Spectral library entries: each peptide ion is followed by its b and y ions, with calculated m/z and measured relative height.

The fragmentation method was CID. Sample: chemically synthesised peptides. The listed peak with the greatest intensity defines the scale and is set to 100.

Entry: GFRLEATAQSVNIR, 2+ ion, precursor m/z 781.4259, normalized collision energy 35
288.203 4 y2
361.198 19 b3
402.246 6 y3
423.727 2 b8 2+
474.282 5 b4
487.756 2 b9 2+
501.314 6 y4
531.272 3 b10 2+
544.788 2 y10 2+
580.807 2 b11 2+
588.346 17 y5
603.325 44 b5
637.828 3 b12 2+
674.362 14 b6
679.381 14 y12 2+
694.370 5 b13 2+
716.405 18 y6
752.915 4 y13 2+
775.410 1 b7
787.442 18 y7
846.447 13 b8
888.490 43 y8
959.527 100 y9
974.505 23 b9
1061.537 13 b10
1088.569 46 y10
1160.606 20 b11
1201.654 55 y11
1274.649 24 b12
1387.733 18 b13

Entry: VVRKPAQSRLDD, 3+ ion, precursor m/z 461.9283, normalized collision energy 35
199.144 12 b2
249.072 4 y2
290.700 8 b5 2+
326.219 16 b6 2+
355.245 16 b3
362.156 4 y3
402.696 16 y7 2+
433.764 16 b8 2+
451.222 20 y8 2+
483.340 28 b4
511.815 16 b9 2+
515.270 16 y9 2+
518.257 16 y4
568.357 12 b10 2+
593.320 100 y10 2+
605.289 68 y5
625.870 44 b11 2+
642.855 72 y11 2+
651.430 8 b6
733.348 32 y6
804.385 8 y7
901.437 4 y8

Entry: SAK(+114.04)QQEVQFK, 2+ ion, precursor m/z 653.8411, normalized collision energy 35
294.181 15 y2
401.214 28 b3
422.240 18 y3
521.308 22 y4
529.273 6 b4
574.807 100 y8 2+
580.788 3 b9 2+
610.325 6 y9 2+
778.409 26 y6
786.374 8 b6
885.442 18 b7
906.468 41 y7
1013.501 14 b8
1148.606 2 y8
1160.569 11 b9

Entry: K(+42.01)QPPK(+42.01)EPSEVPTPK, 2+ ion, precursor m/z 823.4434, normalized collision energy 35
299.171 4 b2
442.266 1 y4
541.334 1 y5
674.361 100 y12 2+
792.425 2 b6
854.462 3 y8
983.504 1 y9
1204.621 2 b10
1250.663 1 y11
1347.715 22 y12

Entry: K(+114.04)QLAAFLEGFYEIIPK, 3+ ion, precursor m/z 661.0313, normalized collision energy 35
244.166 19 y2
357.250 18 y3
371.204 3 b2
381.723 2 y6 2+
387.219 1 b6 2+
443.761 5 b7 2+
455.258 2 y7 2+
470.334 8 y4
483.768 3 y8 2+
484.288 4 b3
508.282 13 b8 2+
536.793 10 b9 2+
548.290 8 y9 2+
555.325 4 b4
599.376 24 y5
604.832 8 y10 2+
610.327 10 b10 2+
626.362 8 b5
678.366 2 y11 2+
691.859 5 b11 2+
713.884 2 y12 2+
756.380 15 b12 2+
762.440 22 y6
773.430 8 b6
805.945 4 y14 2+
812.922 52 b13 2+
869.974 100 y15 2+
886.515 8 b7
909.508 8 y7
917.991 15 b15 2+
966.529 14 y8
1015.557 2 b8
1072.579 2 b9
1095.572 3 y9

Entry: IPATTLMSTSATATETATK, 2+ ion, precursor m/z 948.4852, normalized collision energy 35
319.198 2 y3
383.229 3 b4
420.245 8 y4
484.277 13 b5
549.288 5 y5
597.361 19 b6
650.336 16 y6
721.373 15 y7
728.401 14 b7
815.433 6 b8
822.420 33 y8
891.943 22 y18 2+
893.457 34 y9
916.481 3 b9
980.490 42 y10
1003.513 2 b10
1074.550 5 b11
1081.537 45 y11
1168.569 100 y12
1175.598 2 b12
1246.635 4 b13
1299.610 88 y13
1412.694 29 y14
1476.725 3 b15
1513.741 17 y15
1614.789 11 y16
1648.810 2 b17
1685.826 8 y17

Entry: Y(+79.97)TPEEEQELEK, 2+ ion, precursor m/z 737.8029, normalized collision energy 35
345.085 3 b2
389.239 1 y3
518.282 2 y4
565.764 100 y9 2+
571.180 2 b4
616.288 1 y10 2+
646.341 2 y5
700.223 2 b5
775.383 4 y6
829.265 1 b6
904.426 6 y7
1086.366 1 b8
1130.521 21 y9
1199.450 2 b9
1328.493 2 b10

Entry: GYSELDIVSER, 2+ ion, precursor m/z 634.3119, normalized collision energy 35
221.092 5 b2
302.177 2 y5 2+
304.162 9 y2
308.124 11 b3
359.690 14 y6 2+
391.194 100 y3
416.232 5 y7 2+
437.167 11 b4
480.753 7 y8 2+
490.262 75 y4
524.269 30 y9 2+
550.251 43 b5
603.346 18 y5
605.801 66 y10 2+
665.278 18 b6
718.373 73 y6
778.362 45 b7
831.457 43 y7
877.430 82 b8
960.500 20 y8
964.462 9 b9
1047.532 39 y9
1093.505 9 b10

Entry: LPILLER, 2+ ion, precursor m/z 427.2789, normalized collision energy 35
175.119 6 y1
211.144 13 b2
304.162 6 y2
322.211 7 y5 2+
324.228 15 b3
370.737 100 y6 2+
417.246 25 y3
437.312 5 b4
530.330 30 y4
550.396 3 b5
643.414 38 y5
679.439 6 b6
740.466 14 y6

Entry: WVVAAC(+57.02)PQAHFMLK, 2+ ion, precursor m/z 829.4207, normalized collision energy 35
260.197 2 y2
286.155 9 b2
385.223 8 b3
391.237 6 y3
437.734 1 y7 2+
456.261 8 b4
486.260 4 y8 2+
527.298 10 b5
538.306 12 y4
566.276 6 y9 2+
601.794 7 y10 2+
634.306 2 b11 2+
637.313 30 y11 2+
675.365 11 y5
687.328 100 b6
699.826 7 b12 2+
736.381 9 y13 2+
746.402 6 y6
756.368 6 b13 2+
784.381 6 b7
874.460 2 y7
912.440 2 b8
971.513 73 y8
983.477 5 b9
1120.536 9 b10
1131.544 47 y9
1202.581 33 y10
1267.604 7 b11
1273.618 25 y11
1372.686 14 y12
1398.645 7 b12
1511.729 5 b13

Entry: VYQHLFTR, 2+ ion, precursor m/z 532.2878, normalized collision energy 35
175.119 15 y1
263.139 16 b2
264.632 2 b4 2+
268.663 3 y4 2+
276.167 14 y2
321.174 2 b5 2+
337.193 15 y5 2+
391.198 11 b3
401.222 17 y6 2+
423.235 53 y3
445.232 5 b7 2+
482.754 86 y7 2+
536.319 14 y4
641.341 24 b5
673.378 100 y5
788.409 7 b6
801.437 59 y6
889.457 8 b7
964.500 4 y7

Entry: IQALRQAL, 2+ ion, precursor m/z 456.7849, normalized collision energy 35
132.102 2 y1
203.139 3 y2
242.150 37 b2
313.187 14 b3
331.198 1 y3
336.214 1 y6 2+
355.719 4 b6 2+
391.238 47 b7 2+
400.243 13 y7 2+
426.271 3 b4
487.299 9 y4
582.372 4 b5
600.383 16 y5
671.420 100 y6
710.431 4 b6
781.468 6 b7
799.478 4 y7

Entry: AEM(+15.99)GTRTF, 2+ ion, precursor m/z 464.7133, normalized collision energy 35
166.086 11 y1
201.087 23 b2
267.134 17 y2
291.156 1 y5 2+
331.650 6 b6 2+
348.122 20 b3
364.673 100 y6 2+
382.174 34 b7 2+
405.144 10 b4
423.235 27 y3
429.195 46 y7 2+
506.192 10 b5
524.283 14 y4
581.304 70 y5
662.293 21 b6
728.340 84 y6
763.340 20 b7

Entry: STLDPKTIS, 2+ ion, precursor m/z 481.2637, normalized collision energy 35
189.087 30 b2
219.134 3 y2
273.168 3 y5 2+
302.171 5 b3
387.224 24 y7 2+
417.198 70 b4
428.742 49 b8 2+
437.748 5 y8 2+
448.277 5 y4
545.329 100 y5
642.346 8 b6
660.356 62 y6
743.393 24 b7
773.440 86 y7
856.477 100 b8